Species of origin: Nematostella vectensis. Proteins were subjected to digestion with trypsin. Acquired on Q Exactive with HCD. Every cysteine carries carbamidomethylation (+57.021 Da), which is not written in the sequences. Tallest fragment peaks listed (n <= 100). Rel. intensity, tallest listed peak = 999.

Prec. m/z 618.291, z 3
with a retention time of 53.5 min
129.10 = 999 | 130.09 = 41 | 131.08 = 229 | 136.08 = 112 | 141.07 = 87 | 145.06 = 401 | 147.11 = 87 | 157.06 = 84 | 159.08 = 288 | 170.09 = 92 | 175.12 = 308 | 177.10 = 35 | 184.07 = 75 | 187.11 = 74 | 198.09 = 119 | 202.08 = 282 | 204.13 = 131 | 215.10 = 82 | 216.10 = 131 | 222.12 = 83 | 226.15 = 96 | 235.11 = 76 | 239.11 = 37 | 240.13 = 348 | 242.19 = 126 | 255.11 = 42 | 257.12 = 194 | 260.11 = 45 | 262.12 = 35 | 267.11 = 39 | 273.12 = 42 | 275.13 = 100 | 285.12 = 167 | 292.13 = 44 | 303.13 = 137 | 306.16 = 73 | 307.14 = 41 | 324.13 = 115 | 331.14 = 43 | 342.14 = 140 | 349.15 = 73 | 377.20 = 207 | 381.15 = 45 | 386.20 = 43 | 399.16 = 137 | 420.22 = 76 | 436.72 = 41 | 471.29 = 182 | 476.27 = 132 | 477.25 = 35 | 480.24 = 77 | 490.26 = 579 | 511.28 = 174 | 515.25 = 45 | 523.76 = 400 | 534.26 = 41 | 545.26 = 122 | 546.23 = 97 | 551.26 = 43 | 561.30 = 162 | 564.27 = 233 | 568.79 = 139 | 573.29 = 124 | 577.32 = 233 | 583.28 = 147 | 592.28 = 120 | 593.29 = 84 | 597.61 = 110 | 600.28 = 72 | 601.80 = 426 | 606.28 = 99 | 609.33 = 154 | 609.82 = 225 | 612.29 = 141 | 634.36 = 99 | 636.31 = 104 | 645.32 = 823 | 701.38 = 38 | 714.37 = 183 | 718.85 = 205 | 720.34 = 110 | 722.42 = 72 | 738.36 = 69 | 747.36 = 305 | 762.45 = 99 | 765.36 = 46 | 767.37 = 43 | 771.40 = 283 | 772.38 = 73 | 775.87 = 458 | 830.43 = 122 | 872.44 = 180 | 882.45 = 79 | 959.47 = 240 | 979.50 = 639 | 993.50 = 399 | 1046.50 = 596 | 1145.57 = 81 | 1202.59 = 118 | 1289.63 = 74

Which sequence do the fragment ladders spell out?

The 3+ precursor ion, m/z 618.291, has neutral mass 1851.851 Da.

y-ion ladder, read starting at the C-terminus, from H2O plus a proton (19.018):
y1 175.12: +156.10 = R
y2 306.16: +131.04 = M
y3 377.20: +71.04 = A
y4 476.27: +99.07 = V
y5 577.32: +101.05 = T
y6 714.37: +137.05 = H
y7 771.40: +57.03 = G
y8 872.44: +101.04 = T
y9 959.47: +87.03 = S
y10 1046.50: +87.03 = S
y11 1145.57: +99.07 = V
y12 1202.59: +57.02 = G
y13 1289.63: +87.04 = S
Gap from the last y ion to MH+: 563.23 = residues left unassigned

Beginning at a proton (1.007), read the b ions from the N-terminus:
b2 145.06: +144.05 = a gap, perhaps G + S
b3 202.08: +57.02 = G
b4 303.13: +101.05 = T

Across the two ladders, b 303.13 to the complement of y 1289.63: 261.11 = a gap, perhaps F + N

So far the sequence reads (144.05 Da)GT(261.11 Da)SGVSSTGHTVAMR, with masses in place of the unread parts.

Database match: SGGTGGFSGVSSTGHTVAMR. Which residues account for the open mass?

144.05: SG, 144.053 by calculation
261.11: GGF, 261.111 by calculation
The whole peptide comes to 1851.853 Da, against 1851.851 measured.

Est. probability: 99%
Interpreted peaks:
int GT-CO 131.08
int GT-H2O 141.07
b2 145.06
int GT 159.08
y1 175.12
b3-H2O 184.07
int VS 187.11
int GGT-H2O 198.09
b3 202.08
int GGT 216.10
int FS 235.11
int HT 239.11
int GGF 262.12
int GGTG 273.12
a4 275.13
b4-H2O 285.12
int GFS 292.13
b4 303.13
y2 306.16
b5-H2O 342.14
int GGFS 349.15
y3 377.20
y7++ 386.20
b6-H2O 399.16
y8++ 436.72
y4 476.27
y9++ 480.24
y10++ 523.76
b7-H2O 546.23
y17+++ 551.26
y11++ 573.29
y5 577.32
y12-NH3++ 593.29
y12++ 601.80
parent-H2O+++ 612.29
y13-H2O++ 636.31
y13++ 645.32
y6 714.37
y14++ 718.85
y15-H2O++ 738.36
y15++ 747.36
b18-H2O++ 765.36
y16-NH3++ 767.37
y7 771.40
y16++ 775.87
y8 872.44
y9 959.47
y10 1046.50
y11 1145.57
y12 1202.59
y13 1289.63